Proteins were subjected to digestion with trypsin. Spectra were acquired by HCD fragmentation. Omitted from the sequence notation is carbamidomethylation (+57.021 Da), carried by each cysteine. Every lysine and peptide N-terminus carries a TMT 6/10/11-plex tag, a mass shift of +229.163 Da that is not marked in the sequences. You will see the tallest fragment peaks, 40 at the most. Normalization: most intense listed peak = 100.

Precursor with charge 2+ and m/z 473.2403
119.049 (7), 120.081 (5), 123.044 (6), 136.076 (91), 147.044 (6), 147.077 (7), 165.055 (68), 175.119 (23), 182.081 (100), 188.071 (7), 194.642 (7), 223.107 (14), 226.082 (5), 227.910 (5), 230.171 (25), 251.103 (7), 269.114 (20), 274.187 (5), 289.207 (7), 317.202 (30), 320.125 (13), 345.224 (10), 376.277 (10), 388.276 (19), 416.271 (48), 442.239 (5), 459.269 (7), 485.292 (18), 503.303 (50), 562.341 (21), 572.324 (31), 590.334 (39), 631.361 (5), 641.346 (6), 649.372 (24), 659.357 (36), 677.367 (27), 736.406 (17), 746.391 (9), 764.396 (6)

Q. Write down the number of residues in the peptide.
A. It contains 7 residues.

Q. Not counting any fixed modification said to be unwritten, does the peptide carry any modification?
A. No reportable modification.

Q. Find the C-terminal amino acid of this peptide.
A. That is tyrosine (Y).

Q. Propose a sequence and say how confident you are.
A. SVSSSSY 99%

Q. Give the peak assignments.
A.
136.076  Y immonium
182.081  y1
230.171  cleaved tag
251.103  y2-H2O
269.114  y2
289.207  a1
317.202  b1
388.276  a2
416.271  b2
485.292  b3-H2O
503.303  b3
562.341  a4
572.324  b4-H2O
590.334  b4
649.372  a5
659.357  b5-H2O
677.367  b5
736.406  a6
746.391  b6-H2O
764.396  b6

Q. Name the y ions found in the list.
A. y1 and y2.

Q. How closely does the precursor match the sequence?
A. Theory gives m/z 473.2400; the error is then +0.7 ppm.